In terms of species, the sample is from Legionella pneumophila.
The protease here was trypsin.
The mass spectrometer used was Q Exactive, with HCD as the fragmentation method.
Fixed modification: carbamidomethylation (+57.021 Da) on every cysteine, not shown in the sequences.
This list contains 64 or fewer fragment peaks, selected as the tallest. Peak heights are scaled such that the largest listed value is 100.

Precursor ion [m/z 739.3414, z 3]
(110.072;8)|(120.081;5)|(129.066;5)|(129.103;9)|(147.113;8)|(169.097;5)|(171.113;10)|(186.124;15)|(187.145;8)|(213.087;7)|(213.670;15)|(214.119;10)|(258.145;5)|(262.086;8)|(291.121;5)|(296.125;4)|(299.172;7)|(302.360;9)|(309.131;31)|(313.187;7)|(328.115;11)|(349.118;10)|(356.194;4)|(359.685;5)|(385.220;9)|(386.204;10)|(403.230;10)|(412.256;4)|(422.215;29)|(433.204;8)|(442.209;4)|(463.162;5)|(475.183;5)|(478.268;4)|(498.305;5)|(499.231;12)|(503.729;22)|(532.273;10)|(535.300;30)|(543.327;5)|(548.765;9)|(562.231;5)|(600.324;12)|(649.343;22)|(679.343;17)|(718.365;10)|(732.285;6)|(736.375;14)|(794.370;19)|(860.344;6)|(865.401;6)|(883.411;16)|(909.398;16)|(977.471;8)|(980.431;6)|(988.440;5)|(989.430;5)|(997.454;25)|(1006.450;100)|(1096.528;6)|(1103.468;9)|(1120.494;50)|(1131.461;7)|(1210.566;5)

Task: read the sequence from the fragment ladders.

The precursor appears at m/z 739.3414 with charge 3+; its neutral mass is 2215.002 Da.

The y ions, taken from the C-terminus, build up from water plus a proton (19.018):
y1 147.113: +128.095 = K
y3 403.230: +256.117 = perhaps Q + Q
y4 532.273: +129.043 = E
y5 679.343: +147.070 = F
y6 794.370: +115.027 = D
y7 909.398: +115.028 = D
y8 1006.450: +97.052 = P
y9 1120.494: +114.044 = N
Beyond the last y ion, up to the whole peptide (MH+): 1095.52 = a gap of unknown composition

The b series goes from the N-terminus, and its starting value is a proton (1.007):
b 309.131: +308.124 = a gap of unknown composition
b 422.215: +113.084 = L/I
b 535.300: +113.085 = L/I
b 649.343: +114.043 = N
b 736.375: +87.032 = S
b 883.411: +147.036 = M(+15.99)
b 997.454: +114.043 = N
b 1096.528: +99.074 = V
b 1210.566: +114.038 = N

Sequence with mass gaps: {308.124}LLNSM[Oxidation]NVNPDDFE{256.117}K. Mass does not tell L from I, so L stands for either.

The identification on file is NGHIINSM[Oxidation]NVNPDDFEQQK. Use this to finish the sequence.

308.124: NGH, 308.123 by calculation
256.117: QQ, 256.117 by calculation
Whole peptide: calculated 2214.996 Da, measured 2215.002.

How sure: 99%
Assigned peaks:
147.113: y1
403.230: y3
532.273: y4
679.343: y5
794.370: y6
909.398: y7
1006.450: y8
503.729: y8^2+
1120.494: y9
309.131: b3
422.215: b4
535.300: b5
649.343: b6
736.375: b7
883.411: b8
442.209: b8^2+
997.454: b9
499.231: b9^2+
1096.528: b10
548.765: b10^2+
1210.566: b11
129.103: y1-H2O
258.145: y2-NH3
385.220: y3-H2O
386.204: y3-NH3
988.440: y8-H2O
989.430: y8-NH3
1103.468: y9-NH3
291.121: b3-H2O
718.365: b7-H2O
359.685: b7-H2O^2+
865.401: b8-H2O
433.204: b8-H2O^2+
980.431: b9-NH3
186.124: int. NV-CO
213.087: int. PD
214.119: int. NV
262.086: int. M[Oxidation]N
328.115: int. PDD
349.118: int. NSM[Oxidation]
463.162: int. NSM[Oxidation]N
475.183: int. PDDF
732.285: int. PDDFEQ
110.072: immonium H
120.081: immonium F